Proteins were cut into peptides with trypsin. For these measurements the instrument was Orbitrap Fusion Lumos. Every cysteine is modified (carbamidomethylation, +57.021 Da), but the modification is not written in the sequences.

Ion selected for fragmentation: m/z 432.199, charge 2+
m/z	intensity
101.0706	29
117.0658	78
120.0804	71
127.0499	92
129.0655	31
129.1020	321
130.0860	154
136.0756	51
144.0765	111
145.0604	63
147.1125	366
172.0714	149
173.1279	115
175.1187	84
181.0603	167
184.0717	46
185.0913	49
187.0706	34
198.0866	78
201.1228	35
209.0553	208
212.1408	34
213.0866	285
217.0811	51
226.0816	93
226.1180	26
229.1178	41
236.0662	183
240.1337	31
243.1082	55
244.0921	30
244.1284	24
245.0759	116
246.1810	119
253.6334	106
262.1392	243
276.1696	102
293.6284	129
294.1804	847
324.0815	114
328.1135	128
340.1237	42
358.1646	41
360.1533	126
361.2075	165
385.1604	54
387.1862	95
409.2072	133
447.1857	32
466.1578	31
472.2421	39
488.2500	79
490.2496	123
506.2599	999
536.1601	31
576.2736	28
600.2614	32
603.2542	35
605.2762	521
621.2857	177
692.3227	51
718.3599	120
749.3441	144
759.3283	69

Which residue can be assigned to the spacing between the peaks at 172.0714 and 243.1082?
The gap is 71.0368, which matches alanine (A), residue mass 71.0371.

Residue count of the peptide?
The peptide has 8 residues.

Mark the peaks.
147.1125,y_1 +K
294.1804,y_2 +F
409.2072,y_3 +D
506.2599,y_4 +P
253.6334,y_4++
621.2857,y_5 +D
692.3227,y_6 +A
749.3441,y_7 +G
172.0714,b_2 +NG
243.1082,b_3 +A
129.1020,y_1-H2O
130.0860,y_1-NH3
276.1696,y_2-H2O
488.2500,y_4-H2O
226.0816,b_3-NH3
340.1237,b_4-H2O
144.0765,a_2
101.0706,int. GA-CO
129.0655,int. GA
185.0913,int. DP-CO
187.0706,int. AD
213.0866,int. DP
244.0921,int. GAD
328.1135,int. DPD
360.1533,int. PDF
120.0804,immonium F

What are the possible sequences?
NGADPDFK [0.99]

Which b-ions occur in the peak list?
b2 and b3.